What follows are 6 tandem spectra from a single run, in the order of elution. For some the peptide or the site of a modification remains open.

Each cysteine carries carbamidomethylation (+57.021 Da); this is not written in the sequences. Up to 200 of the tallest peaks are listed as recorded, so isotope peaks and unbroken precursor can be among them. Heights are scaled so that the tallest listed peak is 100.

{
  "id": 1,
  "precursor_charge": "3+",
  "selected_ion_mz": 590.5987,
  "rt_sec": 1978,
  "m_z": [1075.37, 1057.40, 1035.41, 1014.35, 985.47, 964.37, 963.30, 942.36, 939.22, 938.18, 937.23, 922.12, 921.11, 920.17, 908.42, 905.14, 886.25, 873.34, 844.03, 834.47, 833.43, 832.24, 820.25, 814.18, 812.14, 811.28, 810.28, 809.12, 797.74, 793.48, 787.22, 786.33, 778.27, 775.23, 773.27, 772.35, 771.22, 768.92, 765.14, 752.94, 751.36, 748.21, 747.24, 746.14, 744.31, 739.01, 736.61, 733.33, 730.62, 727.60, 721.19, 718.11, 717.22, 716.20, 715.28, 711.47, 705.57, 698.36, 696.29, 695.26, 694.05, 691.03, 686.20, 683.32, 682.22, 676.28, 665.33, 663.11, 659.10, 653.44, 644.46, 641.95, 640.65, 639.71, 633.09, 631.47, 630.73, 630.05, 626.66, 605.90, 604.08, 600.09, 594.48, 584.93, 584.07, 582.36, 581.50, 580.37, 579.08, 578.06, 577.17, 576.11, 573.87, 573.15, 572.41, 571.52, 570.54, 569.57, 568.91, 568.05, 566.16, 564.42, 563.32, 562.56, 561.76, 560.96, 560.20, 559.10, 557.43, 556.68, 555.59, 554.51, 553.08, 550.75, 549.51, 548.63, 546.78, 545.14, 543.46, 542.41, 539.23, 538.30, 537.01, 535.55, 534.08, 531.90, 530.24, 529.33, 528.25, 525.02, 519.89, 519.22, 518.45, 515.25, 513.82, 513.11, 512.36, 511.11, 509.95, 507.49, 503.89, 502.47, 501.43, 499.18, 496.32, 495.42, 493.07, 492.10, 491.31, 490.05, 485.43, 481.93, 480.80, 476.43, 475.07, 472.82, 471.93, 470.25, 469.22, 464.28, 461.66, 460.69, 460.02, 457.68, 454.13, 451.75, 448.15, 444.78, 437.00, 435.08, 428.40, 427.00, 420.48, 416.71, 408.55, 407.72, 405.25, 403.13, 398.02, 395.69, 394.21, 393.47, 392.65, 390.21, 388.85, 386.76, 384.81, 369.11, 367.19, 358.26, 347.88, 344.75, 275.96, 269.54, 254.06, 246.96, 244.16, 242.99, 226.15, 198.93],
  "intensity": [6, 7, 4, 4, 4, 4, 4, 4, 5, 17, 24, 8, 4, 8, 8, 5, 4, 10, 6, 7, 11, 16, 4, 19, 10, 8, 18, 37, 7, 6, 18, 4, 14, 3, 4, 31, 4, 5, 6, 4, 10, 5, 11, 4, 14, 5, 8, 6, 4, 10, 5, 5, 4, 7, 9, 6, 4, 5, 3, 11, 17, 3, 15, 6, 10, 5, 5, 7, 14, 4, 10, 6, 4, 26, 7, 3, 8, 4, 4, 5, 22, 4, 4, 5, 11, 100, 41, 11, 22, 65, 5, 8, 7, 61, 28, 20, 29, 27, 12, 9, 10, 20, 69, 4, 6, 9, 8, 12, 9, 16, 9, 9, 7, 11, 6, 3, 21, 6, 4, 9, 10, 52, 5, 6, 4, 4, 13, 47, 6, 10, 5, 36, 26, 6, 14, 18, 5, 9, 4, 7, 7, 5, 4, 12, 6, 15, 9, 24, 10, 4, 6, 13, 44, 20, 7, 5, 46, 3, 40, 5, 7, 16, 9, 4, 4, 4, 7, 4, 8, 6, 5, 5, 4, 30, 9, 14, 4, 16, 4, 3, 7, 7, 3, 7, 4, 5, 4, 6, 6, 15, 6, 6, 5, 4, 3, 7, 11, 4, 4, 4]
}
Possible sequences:
1. EHHLSEVQN[Deamidated]MASEEK isolated at M+1, probability 0.90
Labelled peaks:
275.96: y(2)
416.71: b(7)²⁺
469.22: y(8)²⁺
480.80: b(8)²⁺
492.10: y(4)
493.07: y(4) isotope
519.22: y(9)²⁺
529.33: b(9)-H2O²⁺
538.30: b(9)²⁺
563.32: y(5)
564.42: y(5) isotope
604.08: b(5) or b(10)²⁺
694.05: y(6)
747.24: b(13)²⁺
809.12: y(7)
810.28: y(7) isotope
832.24: b(7)
833.43: b(7) isotope
937.23: y(8)
938.18: y(8) isotope
1075.37: b(9)

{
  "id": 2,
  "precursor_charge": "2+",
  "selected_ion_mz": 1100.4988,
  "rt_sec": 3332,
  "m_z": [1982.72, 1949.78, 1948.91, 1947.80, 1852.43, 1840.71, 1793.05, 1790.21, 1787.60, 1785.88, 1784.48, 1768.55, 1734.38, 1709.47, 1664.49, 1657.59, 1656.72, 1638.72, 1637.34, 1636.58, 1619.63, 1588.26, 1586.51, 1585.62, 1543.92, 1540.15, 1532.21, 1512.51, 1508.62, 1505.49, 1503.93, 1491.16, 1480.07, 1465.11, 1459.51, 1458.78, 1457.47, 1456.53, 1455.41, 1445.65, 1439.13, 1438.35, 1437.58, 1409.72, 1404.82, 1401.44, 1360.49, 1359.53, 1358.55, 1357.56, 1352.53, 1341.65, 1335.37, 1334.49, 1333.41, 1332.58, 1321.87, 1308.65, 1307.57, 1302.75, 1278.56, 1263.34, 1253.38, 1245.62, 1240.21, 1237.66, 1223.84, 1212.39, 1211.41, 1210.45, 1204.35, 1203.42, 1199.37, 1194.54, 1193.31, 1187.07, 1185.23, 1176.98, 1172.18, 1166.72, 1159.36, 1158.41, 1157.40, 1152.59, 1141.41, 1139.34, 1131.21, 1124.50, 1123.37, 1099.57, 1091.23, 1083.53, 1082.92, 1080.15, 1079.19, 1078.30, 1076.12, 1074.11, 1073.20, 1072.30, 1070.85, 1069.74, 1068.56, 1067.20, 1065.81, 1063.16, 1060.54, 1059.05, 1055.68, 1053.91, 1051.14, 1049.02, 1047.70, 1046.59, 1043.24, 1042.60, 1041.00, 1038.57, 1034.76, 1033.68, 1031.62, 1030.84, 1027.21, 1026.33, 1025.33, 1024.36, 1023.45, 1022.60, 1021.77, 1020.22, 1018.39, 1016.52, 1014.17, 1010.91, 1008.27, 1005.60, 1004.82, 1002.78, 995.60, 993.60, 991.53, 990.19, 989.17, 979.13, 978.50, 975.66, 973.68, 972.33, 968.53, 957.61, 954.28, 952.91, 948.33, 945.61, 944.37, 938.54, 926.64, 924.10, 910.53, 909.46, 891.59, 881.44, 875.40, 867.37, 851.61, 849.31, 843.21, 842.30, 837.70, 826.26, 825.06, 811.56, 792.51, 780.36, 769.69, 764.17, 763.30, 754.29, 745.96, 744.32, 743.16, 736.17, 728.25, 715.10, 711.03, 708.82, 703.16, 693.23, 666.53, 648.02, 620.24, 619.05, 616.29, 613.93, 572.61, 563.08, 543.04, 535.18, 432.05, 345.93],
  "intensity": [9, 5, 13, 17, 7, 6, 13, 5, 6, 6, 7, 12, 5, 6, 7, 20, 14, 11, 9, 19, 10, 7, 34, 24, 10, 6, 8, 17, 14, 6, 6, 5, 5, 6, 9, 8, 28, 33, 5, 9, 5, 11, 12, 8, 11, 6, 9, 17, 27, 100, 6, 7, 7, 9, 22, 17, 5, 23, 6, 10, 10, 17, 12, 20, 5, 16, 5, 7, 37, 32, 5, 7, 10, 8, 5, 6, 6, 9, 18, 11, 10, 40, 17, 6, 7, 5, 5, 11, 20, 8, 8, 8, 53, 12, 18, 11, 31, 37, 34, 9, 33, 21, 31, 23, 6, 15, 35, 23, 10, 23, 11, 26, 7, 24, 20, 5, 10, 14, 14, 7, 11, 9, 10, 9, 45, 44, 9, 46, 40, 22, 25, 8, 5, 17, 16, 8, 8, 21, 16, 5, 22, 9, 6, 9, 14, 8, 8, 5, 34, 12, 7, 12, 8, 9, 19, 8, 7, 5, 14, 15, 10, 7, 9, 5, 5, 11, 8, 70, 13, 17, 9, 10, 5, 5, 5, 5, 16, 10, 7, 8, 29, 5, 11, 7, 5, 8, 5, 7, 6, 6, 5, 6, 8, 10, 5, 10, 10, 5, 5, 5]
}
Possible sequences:
1. NHYQAEVFSVNFAESEEAK isolated at M+1, probability 0.75
2. NHYQAEVFSVN[Deamidated]FAESEEAK, probability 0.15
Labelled peaks for the leading candidate:
543.04: b(4)
563.08: y(5)
743.16: b(6)
744.32: b(6) isotope
763.30: y(7)
764.17: y(7) isotope
842.30: b(7)
843.21: b(7) isotope
972.33: b(8)-NH3
1024.36: y(9)
1123.37: y(10)
1124.50: y(10) isotope
1157.40: b(10)-H2O
1158.41: b(10)-NH3
1159.36: b(10)-NH3 isotope
1210.45: y(11)
1357.56: y(12)
1358.55: y(12) isotope
1456.53: y(13)
1457.47: y(13) isotope
1585.62: y(14)
1619.63: b(14)-NH3
1636.58: b(14)
1638.72: y(15)-H2O
1656.72: y(15)
1947.80: y(17)
1948.91: y(17) isotope

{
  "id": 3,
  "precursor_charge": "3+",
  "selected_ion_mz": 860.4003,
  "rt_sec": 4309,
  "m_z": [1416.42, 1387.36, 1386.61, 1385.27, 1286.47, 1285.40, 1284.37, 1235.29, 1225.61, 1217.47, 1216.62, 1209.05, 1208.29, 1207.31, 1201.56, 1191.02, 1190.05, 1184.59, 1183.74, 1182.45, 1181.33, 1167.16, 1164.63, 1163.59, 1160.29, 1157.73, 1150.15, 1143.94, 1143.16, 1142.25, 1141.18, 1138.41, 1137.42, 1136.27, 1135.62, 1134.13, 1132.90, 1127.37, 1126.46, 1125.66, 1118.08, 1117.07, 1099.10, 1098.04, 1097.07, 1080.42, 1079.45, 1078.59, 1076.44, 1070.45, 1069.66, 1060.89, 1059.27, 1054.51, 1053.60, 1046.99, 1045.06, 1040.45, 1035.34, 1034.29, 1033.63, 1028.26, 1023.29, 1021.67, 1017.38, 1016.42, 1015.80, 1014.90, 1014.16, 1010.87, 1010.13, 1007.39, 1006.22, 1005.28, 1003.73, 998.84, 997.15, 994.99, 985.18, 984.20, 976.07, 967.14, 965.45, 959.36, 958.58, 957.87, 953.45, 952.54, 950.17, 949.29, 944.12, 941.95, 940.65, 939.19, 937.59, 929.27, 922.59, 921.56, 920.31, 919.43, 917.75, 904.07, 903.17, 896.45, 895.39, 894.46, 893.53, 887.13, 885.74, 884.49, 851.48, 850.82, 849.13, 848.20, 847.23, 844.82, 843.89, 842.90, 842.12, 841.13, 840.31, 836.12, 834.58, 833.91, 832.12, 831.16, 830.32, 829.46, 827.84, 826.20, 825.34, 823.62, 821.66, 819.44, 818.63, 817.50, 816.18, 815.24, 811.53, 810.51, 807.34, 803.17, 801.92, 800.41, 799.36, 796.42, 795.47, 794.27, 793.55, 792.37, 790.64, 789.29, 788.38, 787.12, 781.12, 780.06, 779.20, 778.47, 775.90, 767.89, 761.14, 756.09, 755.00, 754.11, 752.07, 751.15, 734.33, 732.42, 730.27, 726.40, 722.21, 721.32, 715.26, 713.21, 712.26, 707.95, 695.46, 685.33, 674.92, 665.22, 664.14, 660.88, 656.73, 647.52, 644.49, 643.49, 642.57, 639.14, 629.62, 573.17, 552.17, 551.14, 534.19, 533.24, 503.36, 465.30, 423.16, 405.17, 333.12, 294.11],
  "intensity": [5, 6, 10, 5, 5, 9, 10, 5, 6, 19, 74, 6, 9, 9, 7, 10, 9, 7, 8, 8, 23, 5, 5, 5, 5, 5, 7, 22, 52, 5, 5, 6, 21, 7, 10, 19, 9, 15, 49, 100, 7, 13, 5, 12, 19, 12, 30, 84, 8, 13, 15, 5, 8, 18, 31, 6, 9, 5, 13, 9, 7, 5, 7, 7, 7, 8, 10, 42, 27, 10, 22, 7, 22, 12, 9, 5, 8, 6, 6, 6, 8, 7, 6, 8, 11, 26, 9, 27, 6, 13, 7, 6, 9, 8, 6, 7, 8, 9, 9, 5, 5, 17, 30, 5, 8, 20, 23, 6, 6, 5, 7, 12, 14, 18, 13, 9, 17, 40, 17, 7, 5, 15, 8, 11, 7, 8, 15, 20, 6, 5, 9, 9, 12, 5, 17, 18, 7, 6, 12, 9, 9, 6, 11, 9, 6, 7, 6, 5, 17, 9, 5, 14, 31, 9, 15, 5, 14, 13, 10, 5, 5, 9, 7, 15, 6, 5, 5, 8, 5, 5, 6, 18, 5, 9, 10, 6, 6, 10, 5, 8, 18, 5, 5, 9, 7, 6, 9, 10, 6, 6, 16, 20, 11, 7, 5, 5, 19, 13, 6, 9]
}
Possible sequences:
1. RAGAEGSSNVFSMFDQTQ[Deamidated]IQEFK isolated at M+1, probability 0.85
2. none of these, probability 0.15
Labelled peaks:
294.11: y(2)
405.17: y(3)-H2O
423.16: y(3)
551.14: y(4)
664.14: y(5)
665.22: y(5) isotope
721.32: b(14)²⁺
825.34: y(13)²⁺
842.90: b(16)²⁺
893.53: b(17)²⁺
929.27: b(10)
957.87: b(18)²⁺
1014.90: b(19)²⁺
1076.44: b(11)
1078.59: b(20)²⁺
1137.42: y(9)
1138.41: y(9) isotope
1143.16: b(21)²⁺
1163.59: b(12)
1216.62: b(22)²⁺
1284.37: y(10)
1285.40: y(10) isotope

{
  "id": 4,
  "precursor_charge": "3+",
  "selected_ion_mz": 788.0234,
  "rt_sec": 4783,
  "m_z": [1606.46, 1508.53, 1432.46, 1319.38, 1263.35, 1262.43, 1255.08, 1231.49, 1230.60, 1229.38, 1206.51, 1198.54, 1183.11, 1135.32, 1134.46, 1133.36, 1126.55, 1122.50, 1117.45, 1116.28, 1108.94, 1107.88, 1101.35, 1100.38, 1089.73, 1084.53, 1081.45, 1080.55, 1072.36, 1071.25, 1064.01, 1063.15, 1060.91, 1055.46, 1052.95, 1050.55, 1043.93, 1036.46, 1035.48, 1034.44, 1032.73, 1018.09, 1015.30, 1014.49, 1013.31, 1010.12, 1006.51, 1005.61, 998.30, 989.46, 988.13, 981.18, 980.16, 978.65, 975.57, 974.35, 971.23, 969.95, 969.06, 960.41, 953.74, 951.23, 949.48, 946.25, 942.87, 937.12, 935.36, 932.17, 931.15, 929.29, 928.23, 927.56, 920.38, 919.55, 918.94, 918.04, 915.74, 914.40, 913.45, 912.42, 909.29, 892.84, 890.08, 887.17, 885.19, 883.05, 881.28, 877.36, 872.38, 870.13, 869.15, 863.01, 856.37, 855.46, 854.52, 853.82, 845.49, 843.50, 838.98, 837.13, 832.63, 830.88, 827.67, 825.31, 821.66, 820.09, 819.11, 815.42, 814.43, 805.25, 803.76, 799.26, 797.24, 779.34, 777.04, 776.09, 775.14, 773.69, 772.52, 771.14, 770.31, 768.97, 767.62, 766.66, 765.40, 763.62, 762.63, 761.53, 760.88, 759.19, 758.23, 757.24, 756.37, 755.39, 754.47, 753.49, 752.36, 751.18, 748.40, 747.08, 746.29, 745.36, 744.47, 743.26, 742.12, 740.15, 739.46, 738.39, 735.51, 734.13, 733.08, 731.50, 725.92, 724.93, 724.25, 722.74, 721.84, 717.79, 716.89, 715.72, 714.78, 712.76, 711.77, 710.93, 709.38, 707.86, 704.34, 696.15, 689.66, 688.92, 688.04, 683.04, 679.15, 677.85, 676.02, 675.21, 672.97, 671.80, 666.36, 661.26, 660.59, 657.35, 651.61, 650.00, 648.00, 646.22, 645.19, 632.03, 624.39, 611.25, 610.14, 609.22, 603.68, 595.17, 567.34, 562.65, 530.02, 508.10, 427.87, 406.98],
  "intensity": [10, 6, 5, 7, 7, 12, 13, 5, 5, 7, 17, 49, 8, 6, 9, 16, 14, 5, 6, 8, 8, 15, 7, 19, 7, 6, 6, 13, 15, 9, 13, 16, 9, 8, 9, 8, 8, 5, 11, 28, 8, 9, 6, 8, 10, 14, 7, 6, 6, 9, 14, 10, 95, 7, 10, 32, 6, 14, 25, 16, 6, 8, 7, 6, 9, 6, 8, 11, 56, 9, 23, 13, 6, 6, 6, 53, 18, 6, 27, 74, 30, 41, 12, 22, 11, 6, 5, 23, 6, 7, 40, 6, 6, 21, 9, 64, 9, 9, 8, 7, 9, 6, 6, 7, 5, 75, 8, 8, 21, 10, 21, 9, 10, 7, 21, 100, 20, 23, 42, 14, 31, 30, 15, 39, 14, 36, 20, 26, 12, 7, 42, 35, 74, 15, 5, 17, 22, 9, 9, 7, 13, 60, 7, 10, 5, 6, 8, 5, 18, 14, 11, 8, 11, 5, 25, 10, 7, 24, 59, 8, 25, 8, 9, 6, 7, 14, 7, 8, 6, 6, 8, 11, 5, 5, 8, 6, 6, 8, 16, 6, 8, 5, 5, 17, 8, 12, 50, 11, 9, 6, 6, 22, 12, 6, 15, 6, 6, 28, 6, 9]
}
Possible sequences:
1. DEGFNITAGIDEETGFVYGGN[Deamidated]R, probability 0.25
2. DEGFNITAGIDEETGFVYGGNR isolated at M+1, probability 0.10
3. none of these, probability 0.65
Labelled peaks for the leading candidate:
567.34: y(5) or b(11)²⁺
632.03: b(12)²⁺
666.36: y(6)
758.23: y(14)²⁺
766.66: b(15)-H2O²⁺
980.16: b(18)²⁺
1100.38: y(10)
1101.35: y(10) isotope
1133.36: b(11)
1134.46: b(11) isotope
1262.43: b(12)
1263.35: b(12) isotope

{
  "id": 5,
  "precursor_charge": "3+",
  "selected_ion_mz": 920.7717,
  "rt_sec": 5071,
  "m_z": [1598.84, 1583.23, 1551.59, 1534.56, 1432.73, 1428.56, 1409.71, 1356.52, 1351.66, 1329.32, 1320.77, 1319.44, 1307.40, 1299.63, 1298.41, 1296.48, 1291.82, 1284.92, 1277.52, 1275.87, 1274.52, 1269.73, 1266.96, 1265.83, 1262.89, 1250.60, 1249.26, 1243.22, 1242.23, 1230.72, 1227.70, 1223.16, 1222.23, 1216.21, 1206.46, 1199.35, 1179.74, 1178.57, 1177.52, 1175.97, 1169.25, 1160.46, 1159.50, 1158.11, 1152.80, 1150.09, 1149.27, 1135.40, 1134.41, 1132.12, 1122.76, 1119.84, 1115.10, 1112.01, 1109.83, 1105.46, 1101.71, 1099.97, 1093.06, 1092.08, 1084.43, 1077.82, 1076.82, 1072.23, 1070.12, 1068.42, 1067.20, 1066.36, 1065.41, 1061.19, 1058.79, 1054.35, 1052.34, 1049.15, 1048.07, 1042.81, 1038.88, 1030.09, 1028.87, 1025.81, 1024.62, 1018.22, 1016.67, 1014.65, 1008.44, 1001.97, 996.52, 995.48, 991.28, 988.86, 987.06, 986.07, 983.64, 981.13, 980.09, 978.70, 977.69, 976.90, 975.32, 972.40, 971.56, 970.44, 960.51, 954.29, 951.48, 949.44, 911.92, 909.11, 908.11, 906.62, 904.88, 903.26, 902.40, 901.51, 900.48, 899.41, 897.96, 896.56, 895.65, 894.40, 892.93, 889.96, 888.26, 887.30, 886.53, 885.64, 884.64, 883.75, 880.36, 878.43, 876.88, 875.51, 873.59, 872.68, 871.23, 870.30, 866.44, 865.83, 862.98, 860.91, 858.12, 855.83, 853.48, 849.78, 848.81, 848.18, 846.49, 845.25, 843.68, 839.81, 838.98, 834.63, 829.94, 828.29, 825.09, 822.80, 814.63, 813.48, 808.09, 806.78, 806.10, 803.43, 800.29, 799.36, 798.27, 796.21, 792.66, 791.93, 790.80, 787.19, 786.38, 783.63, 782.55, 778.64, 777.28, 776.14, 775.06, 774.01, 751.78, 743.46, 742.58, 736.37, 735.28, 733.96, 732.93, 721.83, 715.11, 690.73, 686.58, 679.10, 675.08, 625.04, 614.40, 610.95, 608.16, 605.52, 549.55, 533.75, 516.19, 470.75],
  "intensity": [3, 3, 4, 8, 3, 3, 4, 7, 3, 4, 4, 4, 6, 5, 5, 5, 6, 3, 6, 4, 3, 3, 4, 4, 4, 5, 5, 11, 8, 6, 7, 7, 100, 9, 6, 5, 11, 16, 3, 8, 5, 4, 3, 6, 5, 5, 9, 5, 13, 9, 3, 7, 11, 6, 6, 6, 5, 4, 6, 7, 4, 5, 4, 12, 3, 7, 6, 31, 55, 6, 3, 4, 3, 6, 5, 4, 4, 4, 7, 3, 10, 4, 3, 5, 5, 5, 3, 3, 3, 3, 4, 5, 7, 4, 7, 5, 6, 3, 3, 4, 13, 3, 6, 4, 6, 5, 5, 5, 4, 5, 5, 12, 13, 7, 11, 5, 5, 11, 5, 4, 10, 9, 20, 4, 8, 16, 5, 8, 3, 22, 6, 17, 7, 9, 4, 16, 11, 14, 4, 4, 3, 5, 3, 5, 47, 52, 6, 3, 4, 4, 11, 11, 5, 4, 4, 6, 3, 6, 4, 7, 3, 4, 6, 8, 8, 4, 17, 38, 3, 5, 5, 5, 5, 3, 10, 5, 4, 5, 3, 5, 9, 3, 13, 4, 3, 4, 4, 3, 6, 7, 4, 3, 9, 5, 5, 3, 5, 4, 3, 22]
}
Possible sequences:
1. RRSLGDMS[Phospho]DEELLLPIDDYLAMK, probability 0.45
2. RRS[Phospho]LGDMSDEELLLPIDDYLAMK, probability 0.25
3. none of these, probability 0.30
Labelled peaks for the leading candidate:
614.40: b(10)²⁺
735.28: b(12)²⁺
791.93: b(13)²⁺
848.81: b(14)²⁺
1065.41: y(9)
1066.36: y(9) isotope
1132.12: y(20)-H3PO4²⁺
1178.57: y(10)
1179.74: y(10) isotope
1356.52: b(11)

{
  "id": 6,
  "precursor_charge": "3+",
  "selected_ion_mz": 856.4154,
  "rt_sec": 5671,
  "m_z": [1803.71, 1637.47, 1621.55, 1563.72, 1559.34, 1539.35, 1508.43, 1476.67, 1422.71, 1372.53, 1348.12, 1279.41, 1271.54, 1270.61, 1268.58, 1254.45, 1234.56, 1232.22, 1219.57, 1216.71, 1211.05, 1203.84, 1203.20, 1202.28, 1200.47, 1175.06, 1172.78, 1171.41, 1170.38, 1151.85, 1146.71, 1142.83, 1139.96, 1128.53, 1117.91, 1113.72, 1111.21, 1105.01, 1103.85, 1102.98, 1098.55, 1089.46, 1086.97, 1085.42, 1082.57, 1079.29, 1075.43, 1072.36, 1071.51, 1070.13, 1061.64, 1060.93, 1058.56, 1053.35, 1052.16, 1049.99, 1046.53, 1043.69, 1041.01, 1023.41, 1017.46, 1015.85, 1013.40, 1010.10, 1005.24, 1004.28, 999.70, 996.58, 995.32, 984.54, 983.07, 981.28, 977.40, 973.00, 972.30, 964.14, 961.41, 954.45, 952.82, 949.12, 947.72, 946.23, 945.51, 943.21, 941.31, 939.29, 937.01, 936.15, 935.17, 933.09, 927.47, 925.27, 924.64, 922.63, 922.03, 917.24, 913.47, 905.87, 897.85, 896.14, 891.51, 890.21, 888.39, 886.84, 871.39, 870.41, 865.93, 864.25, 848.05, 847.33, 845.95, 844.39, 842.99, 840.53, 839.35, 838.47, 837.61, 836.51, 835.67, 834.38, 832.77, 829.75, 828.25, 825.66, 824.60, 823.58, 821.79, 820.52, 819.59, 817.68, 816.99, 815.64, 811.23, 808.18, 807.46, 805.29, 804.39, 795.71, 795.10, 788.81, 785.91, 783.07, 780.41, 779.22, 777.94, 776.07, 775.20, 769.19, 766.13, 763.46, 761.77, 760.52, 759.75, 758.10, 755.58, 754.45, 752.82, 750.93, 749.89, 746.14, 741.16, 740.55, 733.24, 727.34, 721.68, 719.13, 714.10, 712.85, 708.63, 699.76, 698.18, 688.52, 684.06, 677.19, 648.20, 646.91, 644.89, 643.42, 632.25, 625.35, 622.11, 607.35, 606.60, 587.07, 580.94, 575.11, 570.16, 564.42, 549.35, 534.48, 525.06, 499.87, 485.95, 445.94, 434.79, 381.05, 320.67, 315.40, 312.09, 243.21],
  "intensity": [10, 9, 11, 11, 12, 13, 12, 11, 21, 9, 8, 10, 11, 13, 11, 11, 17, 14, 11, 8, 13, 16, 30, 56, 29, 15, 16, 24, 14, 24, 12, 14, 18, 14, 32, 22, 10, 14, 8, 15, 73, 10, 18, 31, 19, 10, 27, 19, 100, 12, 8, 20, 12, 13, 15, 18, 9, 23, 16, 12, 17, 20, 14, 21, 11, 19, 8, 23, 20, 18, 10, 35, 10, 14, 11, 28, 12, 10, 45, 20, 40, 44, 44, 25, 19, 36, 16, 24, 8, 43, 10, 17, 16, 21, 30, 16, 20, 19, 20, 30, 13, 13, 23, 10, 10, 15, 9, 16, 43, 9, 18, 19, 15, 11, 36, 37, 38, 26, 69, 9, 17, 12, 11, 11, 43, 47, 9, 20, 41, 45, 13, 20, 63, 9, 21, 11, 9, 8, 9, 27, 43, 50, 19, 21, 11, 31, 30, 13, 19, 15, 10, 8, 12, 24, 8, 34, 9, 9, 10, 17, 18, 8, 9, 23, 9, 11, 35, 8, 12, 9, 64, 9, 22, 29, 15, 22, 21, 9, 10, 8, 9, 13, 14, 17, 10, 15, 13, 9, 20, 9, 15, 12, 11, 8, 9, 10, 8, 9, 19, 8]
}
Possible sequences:
1. AM[Oxidation]SQDGASQFQEVILQ[Deamidated]ELELSVK, probability 0.30
2. none of these, probability 0.70
Labelled peaks:
549.35: b(5)
677.19: b(7)
688.52: y(6)
698.18: b(13)²⁺
811.23: b(15)²⁺
817.68: y(7)
946.23: y(16)²⁺
981.28: y(17)²⁺
1010.10: y(18)²⁺
1061.64: b(19)²⁺
1117.91: b(20)²⁺
1172.78: y(10)
1175.06: y(21)²⁺
1202.28: b(22)-H2O²⁺
1211.05: b(22)²⁺

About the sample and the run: Protease: trypsin. Dissociation method: CID. Expect fragment mass errors of up to 0.5 m/z.